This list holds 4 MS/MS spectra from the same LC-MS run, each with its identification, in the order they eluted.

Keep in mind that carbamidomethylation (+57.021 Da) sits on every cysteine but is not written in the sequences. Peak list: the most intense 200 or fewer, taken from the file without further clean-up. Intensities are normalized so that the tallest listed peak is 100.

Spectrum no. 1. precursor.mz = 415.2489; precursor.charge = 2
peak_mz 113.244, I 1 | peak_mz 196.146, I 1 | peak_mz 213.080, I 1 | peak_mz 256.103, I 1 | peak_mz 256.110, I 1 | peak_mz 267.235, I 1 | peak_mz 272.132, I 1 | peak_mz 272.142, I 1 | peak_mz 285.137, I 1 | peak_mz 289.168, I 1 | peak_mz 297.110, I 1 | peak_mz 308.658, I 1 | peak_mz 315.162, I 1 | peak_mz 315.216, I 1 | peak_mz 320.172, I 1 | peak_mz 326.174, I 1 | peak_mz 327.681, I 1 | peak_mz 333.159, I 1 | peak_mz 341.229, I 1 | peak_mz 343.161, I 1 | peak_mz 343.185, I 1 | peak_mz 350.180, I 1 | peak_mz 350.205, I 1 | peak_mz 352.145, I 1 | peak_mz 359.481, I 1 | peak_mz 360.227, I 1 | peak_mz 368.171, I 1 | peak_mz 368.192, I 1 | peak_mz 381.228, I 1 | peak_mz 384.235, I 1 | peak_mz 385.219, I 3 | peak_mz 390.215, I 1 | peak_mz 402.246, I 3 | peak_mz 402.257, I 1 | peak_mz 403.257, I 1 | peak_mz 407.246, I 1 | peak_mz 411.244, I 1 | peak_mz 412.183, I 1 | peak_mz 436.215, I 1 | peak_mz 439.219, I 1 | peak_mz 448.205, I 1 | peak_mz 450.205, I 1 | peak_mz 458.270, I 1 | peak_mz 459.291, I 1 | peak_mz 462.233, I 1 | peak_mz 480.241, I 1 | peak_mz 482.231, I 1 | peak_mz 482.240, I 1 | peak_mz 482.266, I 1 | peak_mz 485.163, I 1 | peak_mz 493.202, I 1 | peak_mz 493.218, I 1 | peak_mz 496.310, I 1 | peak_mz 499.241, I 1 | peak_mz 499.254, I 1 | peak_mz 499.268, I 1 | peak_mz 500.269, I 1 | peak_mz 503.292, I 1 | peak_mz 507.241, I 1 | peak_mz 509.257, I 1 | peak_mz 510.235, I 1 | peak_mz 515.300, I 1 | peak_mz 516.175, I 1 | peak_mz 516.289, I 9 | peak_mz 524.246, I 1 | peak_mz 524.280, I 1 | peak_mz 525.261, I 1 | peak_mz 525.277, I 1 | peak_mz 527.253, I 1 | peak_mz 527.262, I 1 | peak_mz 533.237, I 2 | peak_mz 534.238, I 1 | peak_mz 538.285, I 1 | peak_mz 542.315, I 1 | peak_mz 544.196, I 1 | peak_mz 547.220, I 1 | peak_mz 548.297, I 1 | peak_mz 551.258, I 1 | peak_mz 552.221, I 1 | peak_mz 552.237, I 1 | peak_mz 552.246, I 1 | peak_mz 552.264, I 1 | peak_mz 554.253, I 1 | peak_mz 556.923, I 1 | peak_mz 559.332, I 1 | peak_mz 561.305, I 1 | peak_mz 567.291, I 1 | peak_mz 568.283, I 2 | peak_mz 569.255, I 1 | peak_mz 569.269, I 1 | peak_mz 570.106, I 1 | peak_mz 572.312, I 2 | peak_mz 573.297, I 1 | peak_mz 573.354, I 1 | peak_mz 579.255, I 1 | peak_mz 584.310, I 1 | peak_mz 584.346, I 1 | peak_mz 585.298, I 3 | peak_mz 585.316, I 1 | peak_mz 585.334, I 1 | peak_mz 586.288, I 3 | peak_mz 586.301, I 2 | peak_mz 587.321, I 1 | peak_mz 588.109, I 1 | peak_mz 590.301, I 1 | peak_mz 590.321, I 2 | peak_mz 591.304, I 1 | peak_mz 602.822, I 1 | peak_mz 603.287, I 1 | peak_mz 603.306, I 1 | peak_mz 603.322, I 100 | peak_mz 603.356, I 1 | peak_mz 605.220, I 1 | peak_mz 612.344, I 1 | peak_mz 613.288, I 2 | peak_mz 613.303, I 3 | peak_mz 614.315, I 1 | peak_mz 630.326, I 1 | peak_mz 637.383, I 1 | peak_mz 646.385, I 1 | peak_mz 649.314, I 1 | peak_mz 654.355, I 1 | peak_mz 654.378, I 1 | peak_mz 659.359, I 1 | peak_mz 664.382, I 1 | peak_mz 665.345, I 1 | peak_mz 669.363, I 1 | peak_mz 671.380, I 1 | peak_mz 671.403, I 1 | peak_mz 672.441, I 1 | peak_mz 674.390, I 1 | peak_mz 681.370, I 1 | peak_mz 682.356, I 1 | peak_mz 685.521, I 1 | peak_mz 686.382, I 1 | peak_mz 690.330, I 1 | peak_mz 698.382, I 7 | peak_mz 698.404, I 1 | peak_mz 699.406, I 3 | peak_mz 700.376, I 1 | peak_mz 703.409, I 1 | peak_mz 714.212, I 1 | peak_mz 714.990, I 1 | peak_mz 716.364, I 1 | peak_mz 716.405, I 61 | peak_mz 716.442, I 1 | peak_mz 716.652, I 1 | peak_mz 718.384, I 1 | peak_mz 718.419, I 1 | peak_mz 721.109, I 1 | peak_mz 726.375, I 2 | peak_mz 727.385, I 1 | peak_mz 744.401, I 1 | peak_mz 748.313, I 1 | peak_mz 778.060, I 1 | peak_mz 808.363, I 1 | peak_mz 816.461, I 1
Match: ILSNLNR
ID confidence: very high
Next best: none close
Precursor error: +1.8 ppm
Cleavages seen: 5 of 6
Neutral mass: 828.483 Da
Residues the ladder does not order: N6-R7
Annotated peaks:
289.17	y2 +NR
402.25	y3 +L
516.29	y4 +N
603.32	y5 +S
716.41	y6 +L
272.13	y2-NH3
384.24	y3-H2O
385.22	y3-NH3
499.27	y4-NH3
585.32	y5-H2O
586.29	y5-NH3
698.38	y6-H2O

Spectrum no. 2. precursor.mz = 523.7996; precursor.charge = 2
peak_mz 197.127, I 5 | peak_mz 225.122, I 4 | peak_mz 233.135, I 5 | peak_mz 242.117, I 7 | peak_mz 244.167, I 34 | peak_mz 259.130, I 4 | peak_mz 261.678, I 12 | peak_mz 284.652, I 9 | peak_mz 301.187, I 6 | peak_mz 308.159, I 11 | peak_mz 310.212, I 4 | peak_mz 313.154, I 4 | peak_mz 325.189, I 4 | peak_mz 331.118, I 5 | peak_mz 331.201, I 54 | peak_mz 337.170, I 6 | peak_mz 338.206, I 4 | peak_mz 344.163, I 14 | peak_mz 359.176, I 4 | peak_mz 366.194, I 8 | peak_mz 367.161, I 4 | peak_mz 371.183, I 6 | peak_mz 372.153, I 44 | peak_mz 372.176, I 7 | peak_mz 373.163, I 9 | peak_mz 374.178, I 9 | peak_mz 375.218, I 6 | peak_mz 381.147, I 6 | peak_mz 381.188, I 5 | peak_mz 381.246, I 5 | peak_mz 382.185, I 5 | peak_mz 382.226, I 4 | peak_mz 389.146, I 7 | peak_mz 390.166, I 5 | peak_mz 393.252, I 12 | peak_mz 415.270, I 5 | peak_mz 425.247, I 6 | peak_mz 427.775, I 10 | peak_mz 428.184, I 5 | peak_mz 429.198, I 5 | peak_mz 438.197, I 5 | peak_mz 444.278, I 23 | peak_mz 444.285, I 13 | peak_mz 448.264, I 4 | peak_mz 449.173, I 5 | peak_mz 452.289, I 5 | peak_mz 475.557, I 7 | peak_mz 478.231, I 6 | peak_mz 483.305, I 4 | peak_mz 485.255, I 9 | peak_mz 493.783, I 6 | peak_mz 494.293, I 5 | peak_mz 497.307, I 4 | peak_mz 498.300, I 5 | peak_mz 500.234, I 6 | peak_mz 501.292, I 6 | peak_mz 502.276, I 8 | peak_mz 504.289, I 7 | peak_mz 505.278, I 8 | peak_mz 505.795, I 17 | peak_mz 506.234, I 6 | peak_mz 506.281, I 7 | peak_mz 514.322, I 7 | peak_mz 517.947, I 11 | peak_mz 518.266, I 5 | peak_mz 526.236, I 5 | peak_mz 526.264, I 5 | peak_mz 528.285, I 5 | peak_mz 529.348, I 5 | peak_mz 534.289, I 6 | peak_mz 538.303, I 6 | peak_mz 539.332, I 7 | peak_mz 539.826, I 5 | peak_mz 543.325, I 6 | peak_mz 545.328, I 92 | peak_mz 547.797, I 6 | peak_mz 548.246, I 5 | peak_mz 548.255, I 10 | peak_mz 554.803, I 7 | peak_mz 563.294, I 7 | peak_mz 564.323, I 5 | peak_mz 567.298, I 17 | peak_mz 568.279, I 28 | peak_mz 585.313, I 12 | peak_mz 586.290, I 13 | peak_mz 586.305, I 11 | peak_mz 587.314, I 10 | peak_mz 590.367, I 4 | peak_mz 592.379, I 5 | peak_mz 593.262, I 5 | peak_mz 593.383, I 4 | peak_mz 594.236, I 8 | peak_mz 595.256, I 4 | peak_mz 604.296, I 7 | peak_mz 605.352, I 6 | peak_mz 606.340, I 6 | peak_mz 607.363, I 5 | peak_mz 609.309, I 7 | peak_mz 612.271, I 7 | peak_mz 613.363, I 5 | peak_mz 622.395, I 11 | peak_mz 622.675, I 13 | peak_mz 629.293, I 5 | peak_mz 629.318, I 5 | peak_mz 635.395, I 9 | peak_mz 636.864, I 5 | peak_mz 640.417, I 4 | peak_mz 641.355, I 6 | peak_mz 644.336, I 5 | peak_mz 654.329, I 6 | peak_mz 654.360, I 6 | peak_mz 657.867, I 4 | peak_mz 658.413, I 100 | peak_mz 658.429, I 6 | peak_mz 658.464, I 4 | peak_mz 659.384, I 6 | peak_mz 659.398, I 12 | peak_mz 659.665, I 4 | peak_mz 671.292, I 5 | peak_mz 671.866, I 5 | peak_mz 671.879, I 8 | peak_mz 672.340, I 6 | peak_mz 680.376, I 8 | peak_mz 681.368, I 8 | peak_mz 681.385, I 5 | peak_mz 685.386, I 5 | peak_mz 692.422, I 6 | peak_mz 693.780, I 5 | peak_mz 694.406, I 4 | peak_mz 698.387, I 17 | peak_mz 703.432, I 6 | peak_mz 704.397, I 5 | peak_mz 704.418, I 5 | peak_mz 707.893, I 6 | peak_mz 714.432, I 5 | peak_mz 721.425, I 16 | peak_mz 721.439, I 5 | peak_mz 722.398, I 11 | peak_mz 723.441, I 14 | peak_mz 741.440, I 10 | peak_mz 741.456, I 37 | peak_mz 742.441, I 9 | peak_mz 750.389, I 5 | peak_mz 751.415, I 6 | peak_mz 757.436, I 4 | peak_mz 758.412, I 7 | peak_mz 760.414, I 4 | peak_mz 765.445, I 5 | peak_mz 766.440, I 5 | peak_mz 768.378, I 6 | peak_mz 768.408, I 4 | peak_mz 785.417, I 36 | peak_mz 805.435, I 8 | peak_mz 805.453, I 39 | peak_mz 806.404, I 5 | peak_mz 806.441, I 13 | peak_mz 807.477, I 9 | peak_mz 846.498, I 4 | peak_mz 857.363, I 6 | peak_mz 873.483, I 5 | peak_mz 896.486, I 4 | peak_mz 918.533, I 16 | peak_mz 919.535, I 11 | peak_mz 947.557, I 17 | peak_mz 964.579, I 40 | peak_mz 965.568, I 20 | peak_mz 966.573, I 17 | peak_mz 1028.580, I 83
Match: QLM[+15.9949]LTLSPK
ID confidence: very high
Next best: none close
Precursor error: +0.5 ppm
Cleavages seen: 7 of 8
Neutral mass: 1045.585 Da
Residues the ladder does not order: P8-K9
Annotated peaks:
244.17	y2 +PK
331.20	y3 +S
444.29	y4 +L
545.33	y5 +T
658.41	y6 +L
805.45	y7 +M[+15.9949]
918.53	y8 +L
502.28	b4
640.42	y6-H2O
741.46	y7-CH4SO
225.12	b2-NH3
325.19	b3-CH4SO
371.18	b3-H2O
372.15	b3-NH3
585.31	b5-H2O
586.29	b5-NH3
698.39	b6-H2O
785.42	b7-H2O
919.54	y8 iso1

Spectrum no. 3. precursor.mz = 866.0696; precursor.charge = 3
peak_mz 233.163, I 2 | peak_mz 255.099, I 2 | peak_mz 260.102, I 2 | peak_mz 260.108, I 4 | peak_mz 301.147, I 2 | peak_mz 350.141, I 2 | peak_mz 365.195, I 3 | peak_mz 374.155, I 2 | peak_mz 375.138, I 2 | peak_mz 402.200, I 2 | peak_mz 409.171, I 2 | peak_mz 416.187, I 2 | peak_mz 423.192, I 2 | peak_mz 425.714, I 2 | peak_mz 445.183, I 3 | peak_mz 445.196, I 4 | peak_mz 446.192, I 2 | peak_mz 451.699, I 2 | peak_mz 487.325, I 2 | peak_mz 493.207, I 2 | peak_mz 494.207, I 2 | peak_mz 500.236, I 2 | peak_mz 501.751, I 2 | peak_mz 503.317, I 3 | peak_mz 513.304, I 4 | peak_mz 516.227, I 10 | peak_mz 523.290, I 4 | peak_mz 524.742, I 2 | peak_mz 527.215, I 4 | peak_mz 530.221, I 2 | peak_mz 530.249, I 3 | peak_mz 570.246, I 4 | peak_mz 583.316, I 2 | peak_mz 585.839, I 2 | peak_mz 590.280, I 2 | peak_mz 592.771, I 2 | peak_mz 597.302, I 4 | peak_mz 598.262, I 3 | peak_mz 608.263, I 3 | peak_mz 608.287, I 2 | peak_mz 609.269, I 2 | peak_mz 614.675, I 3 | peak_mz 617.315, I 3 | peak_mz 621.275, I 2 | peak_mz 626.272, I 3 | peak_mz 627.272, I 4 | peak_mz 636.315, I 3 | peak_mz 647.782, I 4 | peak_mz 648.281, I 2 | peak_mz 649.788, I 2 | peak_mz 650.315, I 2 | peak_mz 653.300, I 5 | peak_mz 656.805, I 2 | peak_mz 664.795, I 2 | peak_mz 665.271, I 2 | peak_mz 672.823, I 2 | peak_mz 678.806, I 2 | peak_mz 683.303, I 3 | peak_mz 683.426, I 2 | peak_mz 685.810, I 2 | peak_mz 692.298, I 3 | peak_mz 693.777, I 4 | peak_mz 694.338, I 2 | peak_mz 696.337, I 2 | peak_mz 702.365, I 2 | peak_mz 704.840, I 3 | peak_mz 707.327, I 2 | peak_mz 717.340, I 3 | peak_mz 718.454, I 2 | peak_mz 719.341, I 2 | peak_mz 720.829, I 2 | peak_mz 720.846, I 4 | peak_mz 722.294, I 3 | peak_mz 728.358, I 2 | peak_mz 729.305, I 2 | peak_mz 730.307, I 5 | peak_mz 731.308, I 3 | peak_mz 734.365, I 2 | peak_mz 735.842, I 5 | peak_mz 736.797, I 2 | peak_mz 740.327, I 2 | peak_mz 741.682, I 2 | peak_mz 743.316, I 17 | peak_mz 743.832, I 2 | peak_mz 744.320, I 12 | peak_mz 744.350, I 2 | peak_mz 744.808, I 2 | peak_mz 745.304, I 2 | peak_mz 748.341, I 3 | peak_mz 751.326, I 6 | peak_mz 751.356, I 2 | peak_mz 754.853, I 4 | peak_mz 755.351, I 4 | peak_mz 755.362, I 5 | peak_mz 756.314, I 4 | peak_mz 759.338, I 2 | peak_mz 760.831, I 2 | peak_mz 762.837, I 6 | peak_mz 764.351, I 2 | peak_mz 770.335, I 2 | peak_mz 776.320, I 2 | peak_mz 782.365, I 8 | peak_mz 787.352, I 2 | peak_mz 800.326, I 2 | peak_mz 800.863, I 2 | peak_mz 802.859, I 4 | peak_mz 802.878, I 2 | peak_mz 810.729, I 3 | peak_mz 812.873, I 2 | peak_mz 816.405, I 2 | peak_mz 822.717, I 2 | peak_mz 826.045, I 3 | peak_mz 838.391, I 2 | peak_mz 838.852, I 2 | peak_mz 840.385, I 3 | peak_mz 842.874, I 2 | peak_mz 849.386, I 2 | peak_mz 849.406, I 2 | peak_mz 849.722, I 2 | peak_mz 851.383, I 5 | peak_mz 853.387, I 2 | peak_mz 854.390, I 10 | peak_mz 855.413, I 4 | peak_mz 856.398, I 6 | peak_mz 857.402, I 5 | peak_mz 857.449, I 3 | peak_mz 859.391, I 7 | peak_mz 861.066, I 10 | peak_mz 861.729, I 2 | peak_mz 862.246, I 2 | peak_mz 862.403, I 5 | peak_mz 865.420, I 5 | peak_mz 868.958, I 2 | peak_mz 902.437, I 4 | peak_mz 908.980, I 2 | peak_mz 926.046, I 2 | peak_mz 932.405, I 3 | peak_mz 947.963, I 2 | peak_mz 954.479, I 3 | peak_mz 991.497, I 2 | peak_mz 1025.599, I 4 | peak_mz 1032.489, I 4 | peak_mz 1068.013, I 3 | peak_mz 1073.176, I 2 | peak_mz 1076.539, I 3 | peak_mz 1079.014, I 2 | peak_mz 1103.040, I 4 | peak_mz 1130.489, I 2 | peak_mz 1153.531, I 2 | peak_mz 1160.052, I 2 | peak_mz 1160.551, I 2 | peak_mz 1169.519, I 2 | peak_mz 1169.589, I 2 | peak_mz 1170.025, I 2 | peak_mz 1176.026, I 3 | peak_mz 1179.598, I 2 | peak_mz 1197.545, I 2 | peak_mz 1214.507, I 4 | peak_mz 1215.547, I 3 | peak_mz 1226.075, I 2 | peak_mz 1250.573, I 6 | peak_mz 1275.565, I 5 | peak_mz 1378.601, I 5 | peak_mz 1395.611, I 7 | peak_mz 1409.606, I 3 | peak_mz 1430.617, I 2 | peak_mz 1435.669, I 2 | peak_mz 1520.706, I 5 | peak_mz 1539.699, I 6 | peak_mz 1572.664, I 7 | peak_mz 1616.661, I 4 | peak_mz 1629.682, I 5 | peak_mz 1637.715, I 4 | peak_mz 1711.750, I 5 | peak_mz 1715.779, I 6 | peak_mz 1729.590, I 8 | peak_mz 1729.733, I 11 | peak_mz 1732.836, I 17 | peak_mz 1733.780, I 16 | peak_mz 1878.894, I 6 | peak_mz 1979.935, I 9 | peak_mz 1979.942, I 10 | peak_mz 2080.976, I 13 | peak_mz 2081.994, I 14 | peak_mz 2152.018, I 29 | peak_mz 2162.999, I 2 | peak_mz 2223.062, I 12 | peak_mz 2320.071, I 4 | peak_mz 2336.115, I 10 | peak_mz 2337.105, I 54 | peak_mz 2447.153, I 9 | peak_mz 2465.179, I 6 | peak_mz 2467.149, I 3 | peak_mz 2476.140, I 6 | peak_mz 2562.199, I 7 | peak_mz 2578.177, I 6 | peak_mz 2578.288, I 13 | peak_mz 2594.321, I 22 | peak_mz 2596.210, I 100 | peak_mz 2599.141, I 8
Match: MQNAATTEELKEAFEDHQFQTK
ID confidence: high
Next best: none close
Precursor error: -1.6 ppm
Cleavages seen: 11 of 21
Neutral mass: 2595.187 Da
Residues the ladder does not order: E8-E12, E15-Q18, F19-K22
Annotated peaks:
523.29	y4
1032.49	y8
590.28	y9++ +F
1250.57	y10 +A
1878.89	y15
1979.94	y16 +T
2080.98	y17 +T
2152.02	y18 +A
2223.06	y19 +A
2337.11	y20 +N
2465.18	y21 +Q
260.11	b2 +MQ
374.16	b3 +N
445.18	b4 +A
516.23	b5 +A
1732.84	y14-NH3
1068.01	y18-NH3++
1103.04	y19-H2O++
2320.07	y20-NH3
1160.05	y20-H2O++
2447.15	y21-H2O
838.39	b15-H2O++
2596.21	parent
1160.55	y20-H2O++ iso1
2081.99	y17 iso1

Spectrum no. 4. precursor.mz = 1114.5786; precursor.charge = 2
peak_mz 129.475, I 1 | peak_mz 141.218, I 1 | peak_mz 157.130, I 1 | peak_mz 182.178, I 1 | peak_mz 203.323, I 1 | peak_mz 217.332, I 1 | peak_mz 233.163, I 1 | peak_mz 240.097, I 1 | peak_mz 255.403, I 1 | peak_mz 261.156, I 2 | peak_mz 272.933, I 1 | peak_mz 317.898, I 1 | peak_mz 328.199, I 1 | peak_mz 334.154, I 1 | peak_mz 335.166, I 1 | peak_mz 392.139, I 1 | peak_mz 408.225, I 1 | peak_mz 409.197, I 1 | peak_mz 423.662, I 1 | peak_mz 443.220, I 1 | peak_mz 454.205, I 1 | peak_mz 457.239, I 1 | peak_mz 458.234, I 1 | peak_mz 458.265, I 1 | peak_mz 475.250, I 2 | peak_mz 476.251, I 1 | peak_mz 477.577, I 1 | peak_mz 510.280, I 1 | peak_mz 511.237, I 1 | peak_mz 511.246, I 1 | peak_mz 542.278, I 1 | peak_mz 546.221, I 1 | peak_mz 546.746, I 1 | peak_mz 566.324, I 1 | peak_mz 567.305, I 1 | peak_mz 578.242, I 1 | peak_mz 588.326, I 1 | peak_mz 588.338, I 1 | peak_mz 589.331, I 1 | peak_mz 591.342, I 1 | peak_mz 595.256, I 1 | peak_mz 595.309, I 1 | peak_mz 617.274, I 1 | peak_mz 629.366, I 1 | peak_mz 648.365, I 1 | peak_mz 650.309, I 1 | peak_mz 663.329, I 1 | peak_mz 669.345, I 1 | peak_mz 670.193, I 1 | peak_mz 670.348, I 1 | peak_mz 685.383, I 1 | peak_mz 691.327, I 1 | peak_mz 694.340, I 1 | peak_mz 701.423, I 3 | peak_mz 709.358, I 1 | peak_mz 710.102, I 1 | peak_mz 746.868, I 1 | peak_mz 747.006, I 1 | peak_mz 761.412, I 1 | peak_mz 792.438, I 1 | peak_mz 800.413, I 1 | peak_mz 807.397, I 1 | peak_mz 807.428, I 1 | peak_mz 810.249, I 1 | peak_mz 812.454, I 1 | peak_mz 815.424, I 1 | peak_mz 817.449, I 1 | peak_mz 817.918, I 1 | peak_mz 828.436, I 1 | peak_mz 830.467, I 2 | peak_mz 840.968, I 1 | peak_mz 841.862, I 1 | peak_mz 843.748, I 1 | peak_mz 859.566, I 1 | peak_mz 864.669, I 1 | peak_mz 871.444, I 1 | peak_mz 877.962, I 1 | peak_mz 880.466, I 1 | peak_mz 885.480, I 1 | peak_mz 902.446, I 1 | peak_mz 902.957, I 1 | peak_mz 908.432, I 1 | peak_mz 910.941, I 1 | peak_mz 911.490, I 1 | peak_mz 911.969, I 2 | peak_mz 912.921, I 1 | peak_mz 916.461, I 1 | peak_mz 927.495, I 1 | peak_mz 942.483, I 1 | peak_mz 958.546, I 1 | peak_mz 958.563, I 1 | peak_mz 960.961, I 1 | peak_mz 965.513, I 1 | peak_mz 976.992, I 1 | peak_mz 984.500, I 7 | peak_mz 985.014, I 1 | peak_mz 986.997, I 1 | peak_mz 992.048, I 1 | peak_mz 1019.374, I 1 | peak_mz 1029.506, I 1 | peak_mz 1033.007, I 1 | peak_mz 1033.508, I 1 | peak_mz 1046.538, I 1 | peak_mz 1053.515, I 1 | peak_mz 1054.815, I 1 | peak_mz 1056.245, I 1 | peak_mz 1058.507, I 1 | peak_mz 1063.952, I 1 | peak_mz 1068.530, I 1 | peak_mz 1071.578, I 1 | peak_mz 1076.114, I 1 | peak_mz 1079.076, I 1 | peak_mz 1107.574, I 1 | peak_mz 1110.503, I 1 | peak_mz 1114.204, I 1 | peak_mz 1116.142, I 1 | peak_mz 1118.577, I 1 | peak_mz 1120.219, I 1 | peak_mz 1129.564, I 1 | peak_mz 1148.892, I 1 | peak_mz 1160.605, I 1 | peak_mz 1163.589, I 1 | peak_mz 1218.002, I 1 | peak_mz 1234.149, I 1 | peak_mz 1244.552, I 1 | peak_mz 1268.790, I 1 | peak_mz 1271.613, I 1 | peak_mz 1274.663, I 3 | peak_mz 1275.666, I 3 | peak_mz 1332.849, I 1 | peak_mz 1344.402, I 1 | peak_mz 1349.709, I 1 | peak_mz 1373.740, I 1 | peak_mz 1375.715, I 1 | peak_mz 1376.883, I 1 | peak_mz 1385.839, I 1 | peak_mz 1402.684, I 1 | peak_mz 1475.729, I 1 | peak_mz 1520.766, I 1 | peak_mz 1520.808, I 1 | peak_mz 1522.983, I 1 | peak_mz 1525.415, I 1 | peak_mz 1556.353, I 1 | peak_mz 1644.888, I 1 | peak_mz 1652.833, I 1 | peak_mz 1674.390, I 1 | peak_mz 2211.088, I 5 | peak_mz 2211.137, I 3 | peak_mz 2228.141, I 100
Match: FIFWNFVNSDKELIEQAK
ID confidence: high
Next best: none close
Precursor error: +5.1 ppm
Cleavages seen: 12 of 17
Neutral mass: 2227.143 Da
Residues the ladder does not order: F1-I2, S9-D10, E15-K18
Annotated peaks:
475.25	y4
588.34	y5 +I
701.42	y6 +L
830.47	y7 +E
958.55	y8 +K
1160.61	y10 +SD
1274.66	y11 +N
1373.74	y12 +V
1520.81	y13 +F
817.92	y14++ +N
984.50	y16++ +FW
261.16	b2 +FI
408.23	b3 +F
1068.53	b8
328.20	y3-H2O
457.24	y4-H2O
458.23	y4-NH3
812.45	y7-H2O
902.45	y15-NH3++
691.33	b5-NH3
1033.01	b17-NH3++
233.16	a2
2228.14	parent
476.25	y4 iso1
1033.51	b17-NH3++ iso1
1275.67	y11 iso1

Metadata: The specimen is from Chryseobacterium nematophagum. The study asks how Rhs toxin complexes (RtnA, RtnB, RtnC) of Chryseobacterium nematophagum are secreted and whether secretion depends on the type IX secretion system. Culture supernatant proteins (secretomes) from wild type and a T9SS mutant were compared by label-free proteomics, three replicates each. Sample conditions: material: culture supernatant (secreted proteins); genotype: wild type; time: overnight culture; extract: TCA precipitation. Digestion of the proteins employed trypsin. Run on timsTOF HT.